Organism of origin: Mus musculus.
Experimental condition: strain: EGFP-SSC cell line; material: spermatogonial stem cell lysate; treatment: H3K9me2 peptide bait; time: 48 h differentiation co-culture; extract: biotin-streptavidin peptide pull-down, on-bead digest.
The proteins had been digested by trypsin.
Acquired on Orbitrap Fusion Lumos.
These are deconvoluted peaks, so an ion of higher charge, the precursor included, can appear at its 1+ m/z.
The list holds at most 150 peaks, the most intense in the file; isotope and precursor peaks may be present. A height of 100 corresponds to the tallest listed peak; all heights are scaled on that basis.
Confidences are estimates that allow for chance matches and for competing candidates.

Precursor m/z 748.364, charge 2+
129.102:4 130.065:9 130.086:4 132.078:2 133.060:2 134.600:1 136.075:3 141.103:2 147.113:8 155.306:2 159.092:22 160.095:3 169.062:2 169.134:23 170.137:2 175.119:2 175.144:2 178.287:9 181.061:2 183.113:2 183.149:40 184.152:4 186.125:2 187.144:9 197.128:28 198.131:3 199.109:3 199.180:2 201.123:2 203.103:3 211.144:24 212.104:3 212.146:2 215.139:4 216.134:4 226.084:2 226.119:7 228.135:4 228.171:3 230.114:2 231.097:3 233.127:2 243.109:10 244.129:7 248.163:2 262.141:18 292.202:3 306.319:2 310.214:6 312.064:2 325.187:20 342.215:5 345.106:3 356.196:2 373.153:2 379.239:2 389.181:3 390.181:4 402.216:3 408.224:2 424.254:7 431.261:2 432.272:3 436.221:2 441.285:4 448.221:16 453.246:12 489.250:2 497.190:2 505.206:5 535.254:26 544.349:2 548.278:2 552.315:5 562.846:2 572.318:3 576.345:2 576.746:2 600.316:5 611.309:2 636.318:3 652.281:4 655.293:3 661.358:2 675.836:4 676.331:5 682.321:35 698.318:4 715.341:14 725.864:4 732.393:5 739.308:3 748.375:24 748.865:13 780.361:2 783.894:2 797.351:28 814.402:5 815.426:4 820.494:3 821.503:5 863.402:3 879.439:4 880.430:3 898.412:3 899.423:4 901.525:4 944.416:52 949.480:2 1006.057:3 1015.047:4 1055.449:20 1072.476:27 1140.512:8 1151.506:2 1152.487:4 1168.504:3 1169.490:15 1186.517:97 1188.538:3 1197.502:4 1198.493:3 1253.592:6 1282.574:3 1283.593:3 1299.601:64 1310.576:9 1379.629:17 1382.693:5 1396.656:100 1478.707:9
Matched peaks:
147.113  y1
262.141  y2
448.221  y3
535.254  y4
682.321  y5
797.351  y6
944.416  y7
1072.476  y8
1186.517  y9
1299.601  y10
1396.656  y11
197.128  b2
310.214  b3
424.254  b4
552.315  b5
814.402  b7
129.102  y1-H2O
130.086  y1-NH3
244.129  y2-H2O
1055.449  y8-NH3
1168.504  y9-H2O
1169.490  y9-NH3
1282.574  y10-NH3
1379.629  y11-NH3
292.202  b3-H2O
169.134  a2
183.149  internal PL-CO
211.144  internal PL
228.135  internal LN
243.109  internal NQ
325.187  internal PLN
356.196  internal LNQ
390.181  internal NQF
453.246  internal PLNQ
505.206  internal NQFD
600.316  internal PLNQF
715.341  internal PLNQFD
159.092  immonium W
160.095  immonium W isotope
170.137  a2 isotope
184.152  internal PL-CO isotope
198.131  b2 isotope
212.146  internal PL isotope
Top hit: VPLNQFDFSWS[Formyl]K - 0.90
Mods: formylation on S11 | Theoretical neutral mass: 1494.7143 Da | Bond coverage: 11 of 11 | Precursor neutral mass: 1494.713 Da